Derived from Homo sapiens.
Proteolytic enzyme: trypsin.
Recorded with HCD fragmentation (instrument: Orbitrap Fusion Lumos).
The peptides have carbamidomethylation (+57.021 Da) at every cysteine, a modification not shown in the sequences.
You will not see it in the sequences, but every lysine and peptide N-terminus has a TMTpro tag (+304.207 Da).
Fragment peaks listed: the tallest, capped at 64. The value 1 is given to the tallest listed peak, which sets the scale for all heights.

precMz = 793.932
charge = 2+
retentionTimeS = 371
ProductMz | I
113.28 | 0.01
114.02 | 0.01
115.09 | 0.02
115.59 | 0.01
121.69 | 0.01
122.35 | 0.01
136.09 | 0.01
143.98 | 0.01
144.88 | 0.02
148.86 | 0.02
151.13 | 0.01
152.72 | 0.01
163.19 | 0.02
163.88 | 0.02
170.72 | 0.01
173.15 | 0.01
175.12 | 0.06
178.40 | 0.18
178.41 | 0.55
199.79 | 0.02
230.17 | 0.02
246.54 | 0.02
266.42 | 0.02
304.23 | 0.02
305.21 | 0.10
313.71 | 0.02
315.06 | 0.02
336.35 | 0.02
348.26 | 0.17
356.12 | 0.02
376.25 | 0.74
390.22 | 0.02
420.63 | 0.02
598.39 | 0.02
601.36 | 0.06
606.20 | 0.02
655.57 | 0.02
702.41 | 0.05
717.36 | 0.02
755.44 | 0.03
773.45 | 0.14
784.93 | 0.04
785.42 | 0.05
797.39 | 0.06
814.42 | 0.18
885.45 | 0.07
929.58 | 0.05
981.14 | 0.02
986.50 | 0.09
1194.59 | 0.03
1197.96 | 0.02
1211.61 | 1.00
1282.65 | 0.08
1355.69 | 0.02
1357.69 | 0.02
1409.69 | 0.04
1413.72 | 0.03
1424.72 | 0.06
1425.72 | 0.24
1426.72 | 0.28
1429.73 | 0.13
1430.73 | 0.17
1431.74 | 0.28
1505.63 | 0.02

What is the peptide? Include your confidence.
APQTAPSAQQQR [very high]

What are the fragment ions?
1211.61: y11, 376.25: b1, 814.42: y7, 348.26: a1, 773.45: b5, 305.21: intact tag, 986.50: y9, 885.45: y8, 601.36: b3, 797.39: y7-NH3, 175.12: y1, 702.41: b4, 785.42: prec-NH3++, 784.93: prec-H2O++, 1194.59: y11-NH3, 755.44: b5-H2O, 717.36: y6

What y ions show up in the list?
y1, y6, y7, y8, y9 and y11.

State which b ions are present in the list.
b1, b3, b4 and b5.

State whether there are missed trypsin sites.
There are none.

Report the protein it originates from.
Calcium-responsive transactivator (SS18L1, O75177), residues 371 to 382.